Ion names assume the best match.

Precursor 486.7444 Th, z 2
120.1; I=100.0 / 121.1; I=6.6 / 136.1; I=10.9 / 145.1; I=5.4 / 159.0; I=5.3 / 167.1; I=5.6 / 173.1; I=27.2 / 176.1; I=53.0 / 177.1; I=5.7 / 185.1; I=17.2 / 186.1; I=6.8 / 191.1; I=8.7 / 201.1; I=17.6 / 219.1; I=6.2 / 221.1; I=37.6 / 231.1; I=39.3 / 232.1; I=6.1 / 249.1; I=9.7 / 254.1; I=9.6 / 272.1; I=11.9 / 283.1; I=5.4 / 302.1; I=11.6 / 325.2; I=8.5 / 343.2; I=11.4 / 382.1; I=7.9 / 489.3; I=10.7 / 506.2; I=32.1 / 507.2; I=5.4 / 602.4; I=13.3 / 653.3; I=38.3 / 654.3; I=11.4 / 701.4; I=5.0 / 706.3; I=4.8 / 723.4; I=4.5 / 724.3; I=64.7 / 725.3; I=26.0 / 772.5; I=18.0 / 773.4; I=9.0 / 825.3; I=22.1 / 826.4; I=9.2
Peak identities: {"136.1": "immonium Y", "167.1": "y1-H2O", "185.1": "y1", "221.1": "a2", "231.1": "b2-H2O", "249.1": "b2", "254.1": "y2-H2O or y4²⁺", "272.1": "y2", "302.1": "b3-H2O", "325.2": "y3-H2O", "343.2": "y3", "489.3": "y4-NH3", "506.2": "y4", "507.2": "y4 isotope", "653.3": "y5", "654.3": "y5 isotope", "701.4": "b6", "706.3": "y6-H2O", "724.3": "y6", "725.3": "y6 isotope", "825.3": "y7", "826.4": "y7 isotope"}
First choice: FTAFYASR[Label:13C(6)15N(4)]
Confidence: 99%
Mods: a heavy SILAC label on R8
Formula: C40[13C]6H63N7[15N]4O12
Calculated mass: 971.4740 Da
Matched intensity: 57%
Protein match: Cullin-1 (CUL1, Q13616)
Location: 566-573
Taxon: Homo sapiens

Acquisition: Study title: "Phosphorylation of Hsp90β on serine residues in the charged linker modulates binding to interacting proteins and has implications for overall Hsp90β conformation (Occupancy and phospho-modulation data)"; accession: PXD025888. The sample analysed here came from Homo sapiens. Mass spectrometer: Orbitrap Fusion. MS2 resolution: low (0.5 m/z tolerance).